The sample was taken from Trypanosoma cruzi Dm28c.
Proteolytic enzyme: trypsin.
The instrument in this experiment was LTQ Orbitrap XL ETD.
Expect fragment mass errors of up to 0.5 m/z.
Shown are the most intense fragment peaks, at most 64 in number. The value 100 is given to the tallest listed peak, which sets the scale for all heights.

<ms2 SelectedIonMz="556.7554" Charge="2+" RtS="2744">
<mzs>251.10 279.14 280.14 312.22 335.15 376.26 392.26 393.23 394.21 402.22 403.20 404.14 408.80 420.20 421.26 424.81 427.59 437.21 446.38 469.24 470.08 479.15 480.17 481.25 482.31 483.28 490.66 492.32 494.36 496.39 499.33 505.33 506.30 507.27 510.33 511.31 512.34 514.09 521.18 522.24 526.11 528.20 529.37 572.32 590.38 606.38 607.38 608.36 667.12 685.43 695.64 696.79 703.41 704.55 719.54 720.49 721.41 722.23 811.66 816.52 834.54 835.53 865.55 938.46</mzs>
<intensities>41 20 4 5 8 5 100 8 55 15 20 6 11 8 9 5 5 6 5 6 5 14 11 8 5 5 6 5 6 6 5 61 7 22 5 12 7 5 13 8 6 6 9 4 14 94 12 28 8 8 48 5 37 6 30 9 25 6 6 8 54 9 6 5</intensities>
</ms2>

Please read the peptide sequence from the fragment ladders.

With m/z 556.7554 and charge 2+, the precursor has a neutral mass of 1111.496 Da.

The y ions, taken from the C-terminus, build up from water plus a proton (19.018):
y2 335.15: +316.13 = a gap (could be C(+57.02) + R, in either order)
y3 392.26: +57.11 = G
y4 505.33: +113.07 = L/I
y5 606.38: +101.05 = T
y6 719.54: +113.16 = L/I
y7 834.54: +115.00 = D
From the last y ion to the intact peptide (MH+): 277.96 = a gap (could be D + Y, or F + M, or M + M(+15.99), in either order)

b ions read from the N-terminal end; the starting point is a proton (1.007):
b2 279.14: +278.13 = a gap (could be D + Y, or F + M, or M + M(+15.99), in either order)
b3 394.21: +115.07 = D
b4 507.27: +113.06 = L/I
b5 608.36: +101.09 = T
b6 721.41: +113.05 = L/I
b8 938.46: +217.05 = a gap (could be C(+57.02) + G, in either order)
Last b ion to MH+ minus water: 156.03 = R

Given the precursor mass, the b ion at 938.46 and the y ion at 335.15 break bonds that are 160.10 apart: C(+57.02)

That gives [278.13]DLTLGC[Carbamidomethyl]R; these steps do not settle the rest. L stands for leucine or isoleucine, which have the same mass.

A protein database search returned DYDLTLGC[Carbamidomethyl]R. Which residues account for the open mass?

278.13 Da is DY, whose residues add up to 278.090.
Peptide mass: 1111.497 Da (calculated).

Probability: 99%
Assignments: 251.10 a2, 279.14 b2, 335.15 y2, 376.26 b3-H2O, 392.26 y3, 393.23 y3 13C, 394.21 b3, 408.80 y7-H2O^2, 499.33 y8^2, 505.33 y4, 506.30 y4 13C, 507.27 b4, 590.38 b5-H2O, 606.38 y5, 607.38 y5 13C, 608.36 b5, 703.41 b6-H2O, 704.55 b6-H2O 13C, 719.54 y6, 720.49 y6 13C, 721.41 b6, 722.23 b6 13C, 816.52 y7-H2O, 834.54 y7, 835.53 y7 13C, 938.46 b8